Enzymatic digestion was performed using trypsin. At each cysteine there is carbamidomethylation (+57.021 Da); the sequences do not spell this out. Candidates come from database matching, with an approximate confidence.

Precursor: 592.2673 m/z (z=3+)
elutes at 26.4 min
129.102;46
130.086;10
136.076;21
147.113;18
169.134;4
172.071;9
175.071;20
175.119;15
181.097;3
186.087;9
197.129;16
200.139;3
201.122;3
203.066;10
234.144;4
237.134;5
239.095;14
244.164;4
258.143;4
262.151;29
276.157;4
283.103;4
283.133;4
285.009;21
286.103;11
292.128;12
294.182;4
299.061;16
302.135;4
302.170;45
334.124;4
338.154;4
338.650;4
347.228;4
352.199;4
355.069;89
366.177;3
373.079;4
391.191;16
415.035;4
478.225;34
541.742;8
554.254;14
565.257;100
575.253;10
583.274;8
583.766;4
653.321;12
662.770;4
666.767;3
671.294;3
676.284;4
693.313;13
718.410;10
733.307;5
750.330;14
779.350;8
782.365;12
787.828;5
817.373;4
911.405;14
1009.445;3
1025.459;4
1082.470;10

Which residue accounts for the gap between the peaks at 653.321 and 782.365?
Gap of 129.044 observed, consistent with residue mass 129.043 for glutamate (E).

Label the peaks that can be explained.
- y1, 175.119
- y2, 262.151
- y3, 391.191
- y4, 478.225
- y5, 565.257
- y5^2+, 283.133
- y6, 693.313
- y7, 750.330
- b2, 203.066
- b5, 554.254
- b6, 653.321
- b7, 782.365
- b8, 911.405
- b9, 1025.459
- b10, 1082.470
- b10^2+, 541.742
- y6-NH3, 676.284
- y6-H2O^2+, 338.154
- y6-NH3^2+, 338.650
- y7-NH3, 733.307
- y12-NH3^2+, 671.294
- b3-H2O, 286.103
- a2, 175.071
- internal NG, 172.071
- internal GQ, 186.087
- internal HV, 237.134
- internal STI, 302.170
- internal TIH, 352.199
- internal HVE, 366.177

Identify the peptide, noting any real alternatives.
DSTIHVEENGQSSESR - 0.99

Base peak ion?
The m/z 565.257 peak is y5, meaning the last 5 residues (SSESR), charge 1+.